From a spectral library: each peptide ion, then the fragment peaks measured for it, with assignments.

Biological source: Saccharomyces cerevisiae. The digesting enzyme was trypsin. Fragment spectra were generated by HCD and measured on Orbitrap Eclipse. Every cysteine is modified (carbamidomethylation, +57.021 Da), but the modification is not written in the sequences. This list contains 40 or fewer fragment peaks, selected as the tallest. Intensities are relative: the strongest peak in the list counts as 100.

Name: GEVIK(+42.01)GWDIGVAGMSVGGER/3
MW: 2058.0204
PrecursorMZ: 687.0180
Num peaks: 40
175.119 14 y1
181.564 45
187.072 9 b2
284.198 7 internal IK(+42.01)
286.141 20 b3
315.041 10
357.177 6
361.183 8 y3
399.225 7 b4
418.206 36 y4
454.974 8
456.247 12
464.962 12
496.994 6
517.274 24 y5
529.242 17 internal K(+42.01)GWD
541.245 10
559.256 12
569.239 7
569.331 15 b5
577.265 7
587.251 15
604.306 53 y6
605.258 7
626.356 6 b6
633.256 12
642.326 8
678.929 10
688.923 17
697.923 11
699.346 8
727.412 7
735.347 20 y7
792.368 100 y8
863.405 70 y9
927.461 11 b8
962.472 8 y10
984.477 8
1019.496 23 y11
1097.563 23 b10
P(correct): 99%

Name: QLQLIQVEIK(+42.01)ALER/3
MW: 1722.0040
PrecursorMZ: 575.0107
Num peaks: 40
175.120 28 y1
181.559 23
181.569 100
197.129 11
214.156 10 a2
242.151 31 b2
284.010 10
284.198 9 internal IK(+42.01)
294.953 18
315.041 12
329.699 10 y5^2+
353.182 29 b3-NH3
355.235 11 internal LQL
357.177 12 internal QVE
362.722 8
370.209 16 b3
370.999 14
386.239 8 y6^2+
417.247 18 y3
464.958 9
465.283 9 b4-H2O
466.267 14 b4-NH3
483.293 39 b4
488.284 56 y4
508.767 8
565.305 13
565.807 14
579.353 8 b5-NH3
596.378 23 b5
604.323 8
658.389 66 y5
724.436 15 b6
771.474 60 y6
792.426 9
810.446 8
850.390 13
882.502 11 y7-H2O
900.516 50 y7
907.453 36
999.585 30 y8
P(correct): 99%

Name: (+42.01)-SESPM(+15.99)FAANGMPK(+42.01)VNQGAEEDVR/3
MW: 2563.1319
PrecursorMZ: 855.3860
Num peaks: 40
175.119 22 y1
181.569 19
199.072 10
240.171 15 internal PK(+42.01)-CO
241.083 30 b2-H2O
245.096 38 internal PM(+15.99)
268.166 53 internal PK(+42.01)
274.188 73 y2
367.235 24 internal PK(+42.01)V
392.165 18 internal PM(+15.99)F
463.202 20 internal PM(+15.99)FA
481.278 12 internal PK(+42.01)VN
518.258 13 y4
534.239 10 internal PM(+15.99)FAA
537.196 14
572.205 10 b5-H2O
590.215 13 b5
628.343 14
647.302 18 y5
683.835 16 y12-NH3^2+
692.349 87 y12^2+
702.430 14
718.337 17 y6
719.272 10 b6-H2O
737.283 12 b6
775.360 75 y7
808.320 12 b7
837.331 11
847.467 17
886.394 14 y8-NH3
903.418 26 y8
1000.436 15 y9-NH3
1009.534 13
1017.461 100 y9
1050.423 15 b10
1110.510 12
1116.530 66 y10
1286.639 12 y11
1366.665 10 y12-NH3
1383.690 91 y12
P(correct): 99%

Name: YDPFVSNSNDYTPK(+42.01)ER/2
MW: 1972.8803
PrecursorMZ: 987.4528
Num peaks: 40
174.161 9
175.120 7 y1
181.561 9
181.571 8
217.135 36 internal PF-CO
245.129 46 internal PF
279.099 4 b2
304.163 3 y2
316.203 4
344.198 18 internal PFV
360.157 14 internal DPF
376.151 8 b3
381.146 4
413.220 4
431.230 7 internal PFVS
459.225 4 internal DPFV
495.226 9 a4
523.220 11 b4
554.295 8 y4-NH3
571.322 50 y4
594.294 3 a5
622.289 11 b5
672.370 18 y5
835.433 23 y6
839.894 5 y14-NH3^2+
848.404 9 y14^2+
848.906 12 y14^2+ isotope
950.460 12 y7
969.395 5
1064.503 16 y8
1151.535 23 y9
1248.557 5 y10-NH3
1265.579 25 y10
1334.604 6 y11-H2O
1335.591 14 y11-NH3
1352.611 100 y11
1434.664 5 y12-NH3
1451.681 29 y12
1598.750 7 y13
1695.802 5 y14
P(correct): 99%

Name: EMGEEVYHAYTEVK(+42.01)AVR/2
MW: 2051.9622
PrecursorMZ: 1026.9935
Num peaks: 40
175.119 5 y1
187.072 4
243.080 3 b2-H2O
301.130 2
316.115 5 internal GEE
327.167 4
345.225 6 y3
357.123 10
374.150 9
426.145 4
429.144 3 b4-H2O
487.197 3
495.166 4
513.177 7
517.154 12
529.346 3
541.323 3
553.300 3
558.187 3 b5-H2O
576.197 3 b5
608.328 3 y10^2+
614.400 3 y5
624.336 3
699.452 10
737.421 3
814.480 4
844.490 6 y7
975.389 3 b8
1007.553 14 y8
1018.484 4 prec-NH3^2+
1064.613 3
1078.590 22 y9
1081.637 100
1194.721 9
1215.650 18 y10
1281.755 18
1378.714 13 y11
1451.863 4
1477.784 3 y12
1538.898 3
P(correct): 99%